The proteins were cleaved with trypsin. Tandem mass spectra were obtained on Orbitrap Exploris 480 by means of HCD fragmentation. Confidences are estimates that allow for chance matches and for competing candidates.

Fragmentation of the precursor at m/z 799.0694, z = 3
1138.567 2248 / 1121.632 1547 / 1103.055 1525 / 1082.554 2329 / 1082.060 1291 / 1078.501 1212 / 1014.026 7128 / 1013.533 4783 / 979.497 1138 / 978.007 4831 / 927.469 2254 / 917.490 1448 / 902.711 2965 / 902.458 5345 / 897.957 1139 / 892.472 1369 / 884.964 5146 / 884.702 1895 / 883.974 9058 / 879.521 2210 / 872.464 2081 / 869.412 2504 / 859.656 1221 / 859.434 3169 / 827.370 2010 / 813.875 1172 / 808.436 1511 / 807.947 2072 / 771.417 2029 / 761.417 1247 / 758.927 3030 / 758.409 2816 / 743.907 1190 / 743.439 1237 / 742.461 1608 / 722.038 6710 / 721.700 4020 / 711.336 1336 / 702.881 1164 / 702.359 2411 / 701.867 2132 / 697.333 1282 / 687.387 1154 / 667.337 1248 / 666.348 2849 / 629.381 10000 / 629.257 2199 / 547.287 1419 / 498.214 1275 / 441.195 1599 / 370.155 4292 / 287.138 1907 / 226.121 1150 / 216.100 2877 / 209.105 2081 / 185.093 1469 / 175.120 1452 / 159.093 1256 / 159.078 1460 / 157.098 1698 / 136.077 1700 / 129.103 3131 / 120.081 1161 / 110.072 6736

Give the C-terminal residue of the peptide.
It is arginine (R).

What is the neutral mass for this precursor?
Subtract 1.00728 from the m/z and multiply the result by 3: 2394.186 Da.

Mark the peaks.
175.120 = y1 | 629.381 = y5 | 742.461 = y6 | 879.521 = y7 | 1121.632 = y9 | 771.417 = y13++ | 883.974 = y15++ | 978.007 = y17++ | 1013.533 = y18++ | 1082.060 = y19++ | 721.700 = y19+++ | 370.155 = b3 | 441.195 = b4 | 498.214 = b5 | 629.257 = b6 | 827.370 = b15++ | 1138.567 = y20-H2O++ | 110.072 = immonium H | 120.081 = immonium F | 722.038 = y19+++ iso1 | 1014.026 = y18++ iso1 | 1082.554 = y19++ iso1

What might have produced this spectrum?
TMHAGMPQGPEHELHIPLPFR
Chance of being right: 99%
Next best: none in contention